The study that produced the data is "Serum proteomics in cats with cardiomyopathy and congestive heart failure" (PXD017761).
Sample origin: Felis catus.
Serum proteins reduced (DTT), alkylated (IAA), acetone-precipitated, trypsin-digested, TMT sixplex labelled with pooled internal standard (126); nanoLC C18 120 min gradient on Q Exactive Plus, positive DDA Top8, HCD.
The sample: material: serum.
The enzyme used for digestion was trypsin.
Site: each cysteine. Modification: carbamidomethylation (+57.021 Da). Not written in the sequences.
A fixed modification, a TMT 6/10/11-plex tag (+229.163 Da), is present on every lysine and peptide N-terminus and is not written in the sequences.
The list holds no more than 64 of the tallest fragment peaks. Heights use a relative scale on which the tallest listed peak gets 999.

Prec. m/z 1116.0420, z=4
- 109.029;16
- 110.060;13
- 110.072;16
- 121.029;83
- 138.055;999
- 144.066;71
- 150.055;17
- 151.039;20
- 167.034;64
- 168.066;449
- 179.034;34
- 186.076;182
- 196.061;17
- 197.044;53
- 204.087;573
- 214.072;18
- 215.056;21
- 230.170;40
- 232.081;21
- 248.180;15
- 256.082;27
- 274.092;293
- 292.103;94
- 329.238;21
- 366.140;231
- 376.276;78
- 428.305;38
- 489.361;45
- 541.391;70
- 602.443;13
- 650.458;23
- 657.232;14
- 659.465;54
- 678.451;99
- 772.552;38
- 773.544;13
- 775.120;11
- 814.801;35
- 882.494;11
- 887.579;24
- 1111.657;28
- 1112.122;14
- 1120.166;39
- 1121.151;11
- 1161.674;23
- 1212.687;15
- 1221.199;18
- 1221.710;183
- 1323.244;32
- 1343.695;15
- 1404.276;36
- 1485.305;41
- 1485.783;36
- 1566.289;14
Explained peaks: 376.276 is y1+, 489.361 is y2+, 602.443 is y3+, 659.465 is y4+, 772.552 is y5+, 887.579 is y6+, 329.238 is b1+, 428.305 is b2+, 541.391 is b3+, 678.451 is b4+, 650.458 is a4+, 138.055 is oxonium HexNAc fragment, 144.066 is oxonium HexNAc fragment, 168.066 is oxonium HexNAc-2H2O, 186.076 is oxonium HexNAc-H2O, 204.087 is oxonium HexNAc, 274.092 is oxonium NeuAc-H2O, 292.103 is oxonium NeuAc, 366.140 is oxonium HexHexNAc, 657.232 is oxonium HexHexNAcNeuAc, 814.801 is Y1+++, 882.494 is Y2+++, 1120.166 is Y0++, 1221.710 is Y1++, 1323.244 is Y2++, 1404.276 is Y3++, 1485.305 is Y4++, 110.072 is immonium H, 230.170 is tag ion
Sequence: VVLHPNYSNVDIGLIK carrying about 2222 Da of N-glycan of unsettled composition
Assignment confidence: 90%
Not ruled out: nothing close
Observed mass: 4460.139 Da